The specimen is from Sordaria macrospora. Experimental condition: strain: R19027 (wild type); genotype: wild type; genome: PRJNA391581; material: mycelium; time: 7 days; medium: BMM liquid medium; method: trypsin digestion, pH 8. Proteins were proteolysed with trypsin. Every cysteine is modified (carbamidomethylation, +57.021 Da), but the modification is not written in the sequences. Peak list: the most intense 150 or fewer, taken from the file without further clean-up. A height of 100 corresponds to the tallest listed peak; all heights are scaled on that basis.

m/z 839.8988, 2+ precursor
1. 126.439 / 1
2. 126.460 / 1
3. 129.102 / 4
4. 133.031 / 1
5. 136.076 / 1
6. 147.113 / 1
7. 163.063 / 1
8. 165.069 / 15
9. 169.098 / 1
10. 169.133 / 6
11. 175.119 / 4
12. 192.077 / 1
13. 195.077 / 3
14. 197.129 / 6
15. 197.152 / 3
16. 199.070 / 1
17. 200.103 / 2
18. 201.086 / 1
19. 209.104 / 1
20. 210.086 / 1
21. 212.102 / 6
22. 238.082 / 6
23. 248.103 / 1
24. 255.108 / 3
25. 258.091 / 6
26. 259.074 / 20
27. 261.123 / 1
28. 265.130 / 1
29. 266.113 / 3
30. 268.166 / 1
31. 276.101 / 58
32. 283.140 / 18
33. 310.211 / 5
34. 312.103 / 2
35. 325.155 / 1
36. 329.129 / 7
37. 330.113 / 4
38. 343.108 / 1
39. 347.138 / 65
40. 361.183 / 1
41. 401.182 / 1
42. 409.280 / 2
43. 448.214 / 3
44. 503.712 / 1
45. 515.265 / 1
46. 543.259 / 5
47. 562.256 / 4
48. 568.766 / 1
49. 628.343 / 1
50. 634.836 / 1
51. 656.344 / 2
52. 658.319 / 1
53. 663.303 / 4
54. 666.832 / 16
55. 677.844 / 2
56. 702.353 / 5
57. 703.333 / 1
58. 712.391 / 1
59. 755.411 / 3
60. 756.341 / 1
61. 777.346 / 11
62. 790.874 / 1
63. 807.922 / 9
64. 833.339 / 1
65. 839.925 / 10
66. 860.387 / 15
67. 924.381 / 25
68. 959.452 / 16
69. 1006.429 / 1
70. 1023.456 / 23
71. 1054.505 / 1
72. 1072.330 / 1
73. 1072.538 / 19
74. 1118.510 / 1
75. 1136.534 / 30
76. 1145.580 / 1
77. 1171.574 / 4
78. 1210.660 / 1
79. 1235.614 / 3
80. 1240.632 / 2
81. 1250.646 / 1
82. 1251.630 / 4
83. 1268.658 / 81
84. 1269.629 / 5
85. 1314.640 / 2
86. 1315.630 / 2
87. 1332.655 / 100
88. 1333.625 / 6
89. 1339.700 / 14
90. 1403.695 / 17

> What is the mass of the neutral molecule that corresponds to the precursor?
(m/z − 1.00728) × 2 = 1677.783 Da.

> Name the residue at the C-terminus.
Arginine, written R.

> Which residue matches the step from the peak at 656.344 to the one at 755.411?
Delta = 99.067; match: valine (V) (residue mass 99.068).

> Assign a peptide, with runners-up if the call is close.
M[+15.9949]QAPVLVM[+15.9949]NTNSGER [0.99]

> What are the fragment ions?
y12: 1332.655
y12-CH4SO: 1268.658
b3: 347.138
b2: 276.101
y10: 1136.534
y8: 924.381
y9: 1023.456
b2-NH3: 259.074
y10-CH4SO: 1072.538
b3-CH4SO: 283.140
y13: 1403.695
y12++: 666.832
y9-CH4SO: 959.452
y8-CH4SO: 860.387
y13-CH4SO: 1339.700
y7: 777.346
b3-H2O: 329.129
b2-H2O: 258.091
b2-CH4SO: 212.102
internal PV: 197.129
internal PV-CO: 169.133
y13++: 702.353
internal PVL: 310.211
b5: 543.259
y1: 175.119
b3-NH3: 330.113
y5: 562.256
y6: 663.303
b7: 755.411
y4: 448.214
y11: 1235.614
internal PVLV: 409.280
y12-NH3: 1315.630
b6: 656.344
internal QA: 200.103
y12-H2O: 1314.640
y9-NH3: 1006.429
y3: 361.183
a2: 248.103
internal AP: 169.098
internal APV: 268.166
y12-CH4SO++: 634.836
y12-NH3++: 658.319
y10++: 568.766
a5: 515.265
y9-NH3++: 503.712

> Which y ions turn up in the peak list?
y1, y3, y4, y5, y6, y7, y8, y9, y10, y11, y12 and y13.

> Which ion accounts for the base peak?
That peak, m/z 1332.655, is y12: the last 12 residues (PVLVMNTNSGER), charge 1+.

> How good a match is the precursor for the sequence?
The calculated m/z is 839.8980, so the error is +1.0 ppm.